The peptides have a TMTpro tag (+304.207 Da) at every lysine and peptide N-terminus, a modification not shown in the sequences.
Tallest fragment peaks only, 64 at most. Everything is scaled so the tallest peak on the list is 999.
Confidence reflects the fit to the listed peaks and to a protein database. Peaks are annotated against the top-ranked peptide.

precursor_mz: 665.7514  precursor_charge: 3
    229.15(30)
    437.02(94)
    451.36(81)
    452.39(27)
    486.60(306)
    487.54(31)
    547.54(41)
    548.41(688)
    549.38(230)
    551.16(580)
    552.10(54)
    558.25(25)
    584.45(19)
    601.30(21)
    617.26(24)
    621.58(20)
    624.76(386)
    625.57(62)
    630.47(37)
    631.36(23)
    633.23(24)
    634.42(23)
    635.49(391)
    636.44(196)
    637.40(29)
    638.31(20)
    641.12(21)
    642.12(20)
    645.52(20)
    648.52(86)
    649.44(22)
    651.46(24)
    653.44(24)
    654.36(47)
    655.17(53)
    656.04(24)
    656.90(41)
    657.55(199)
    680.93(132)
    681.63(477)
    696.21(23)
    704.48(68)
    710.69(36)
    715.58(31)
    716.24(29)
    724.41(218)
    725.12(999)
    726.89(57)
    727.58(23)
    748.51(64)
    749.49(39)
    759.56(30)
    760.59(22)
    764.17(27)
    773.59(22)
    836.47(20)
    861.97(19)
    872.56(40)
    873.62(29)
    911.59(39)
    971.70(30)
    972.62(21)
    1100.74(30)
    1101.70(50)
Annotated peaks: 451.36 -> y1 | 548.41 -> y2 | 635.49 -> y3 | 748.51 -> y4 | 630.47 -> b3 | 759.56 -> b4 | 872.56 -> b5 | 437.02 -> b5++ | 971.70 -> b6 | 486.60 -> b6++ | 1100.74 -> b7 | 551.16 -> b7++ | 624.76 -> b8++ | 680.93 -> b9++ | 724.41 -> b10++ or y10-NH3++ | 452.39 -> y1 isotope | 549.38 -> y2 isotope | 636.44 -> y3 isotope | 749.49 -> y4 isotope | 972.62 -> b6 isotope
Likeliest peptide: IIVELVEFISPK
ID confidence: high
Runners-up: none close
Elemental formula: C83[13C]14H161N15[15N]4O24
Calculated mass: 1994.2313 Da
Bonds covered: 9 of 11
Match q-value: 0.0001
From protein: Peptide-N(4)-(N-acetyl-beta-glucosaminyl)asparagine amidase (NGLY1, Q96IV0)
Organism: Homo sapiens
Stretches of unproven order: I1-V3

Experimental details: The specimen is from Homo sapiens. HEK293T cells were subjected to Torin1 treatment or withdrawal of single amino acids, and newly synthesized proteins were labelled with azidohomoalanine, enriched on streptavidin and quantified by TMTpro 16plex. Conditions of this sample: strain: HEK293T; material: cultured cells; extract: AHA-labelled newly synthesized proteins, streptavidin enrichment. The proteins underwent trypsin digestion. Instrument: Orbitrap Fusion Lumos, CID. Expect fragment mass errors of up to 0.5 m/z.